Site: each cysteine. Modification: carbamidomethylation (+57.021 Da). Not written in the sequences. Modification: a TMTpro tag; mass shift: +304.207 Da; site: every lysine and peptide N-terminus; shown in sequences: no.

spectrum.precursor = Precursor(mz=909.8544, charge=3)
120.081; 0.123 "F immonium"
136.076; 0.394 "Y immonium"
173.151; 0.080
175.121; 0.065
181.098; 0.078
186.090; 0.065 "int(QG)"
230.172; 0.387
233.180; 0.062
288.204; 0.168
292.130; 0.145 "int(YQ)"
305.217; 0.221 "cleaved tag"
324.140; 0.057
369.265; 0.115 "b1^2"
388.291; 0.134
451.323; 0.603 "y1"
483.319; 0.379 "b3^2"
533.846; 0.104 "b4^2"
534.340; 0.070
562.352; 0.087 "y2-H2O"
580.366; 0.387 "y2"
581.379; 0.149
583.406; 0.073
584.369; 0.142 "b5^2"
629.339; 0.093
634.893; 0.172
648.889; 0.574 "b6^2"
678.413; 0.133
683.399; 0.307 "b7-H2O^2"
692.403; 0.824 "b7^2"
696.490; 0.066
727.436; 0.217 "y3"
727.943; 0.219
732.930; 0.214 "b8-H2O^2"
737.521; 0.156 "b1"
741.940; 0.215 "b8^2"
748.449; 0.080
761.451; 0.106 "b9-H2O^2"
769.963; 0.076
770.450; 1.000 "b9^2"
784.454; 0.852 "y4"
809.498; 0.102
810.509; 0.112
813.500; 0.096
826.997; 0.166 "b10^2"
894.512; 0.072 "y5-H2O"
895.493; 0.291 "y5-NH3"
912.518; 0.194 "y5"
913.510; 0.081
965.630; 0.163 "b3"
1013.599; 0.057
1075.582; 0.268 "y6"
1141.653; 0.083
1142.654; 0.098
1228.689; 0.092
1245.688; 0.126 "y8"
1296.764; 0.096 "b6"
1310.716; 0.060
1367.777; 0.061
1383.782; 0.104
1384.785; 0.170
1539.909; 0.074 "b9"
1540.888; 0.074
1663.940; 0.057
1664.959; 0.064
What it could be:
* KLDTTESVGIYQGFEK | 0.99
PTMs: only the fixed ones | Elemental formula: C105[13C]21H202N22[15N]6O37 | Calculated mass: 2726.5312 Da | Cleavages seen: 14 of 15 | Protein's organism: Mus musculus | Neutral mass: 2726.541 Da | Residues the ladder does not order: L2-D3

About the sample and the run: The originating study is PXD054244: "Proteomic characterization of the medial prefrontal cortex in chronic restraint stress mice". Origin (species): Mus musculus. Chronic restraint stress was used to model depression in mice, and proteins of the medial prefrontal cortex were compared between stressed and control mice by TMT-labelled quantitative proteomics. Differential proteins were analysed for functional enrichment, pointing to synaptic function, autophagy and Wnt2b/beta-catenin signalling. Experimental condition: material: medial prefrontal cortex. Proteolytic enzyme: trypsin. Instrument used: Orbitrap Fusion Lumos.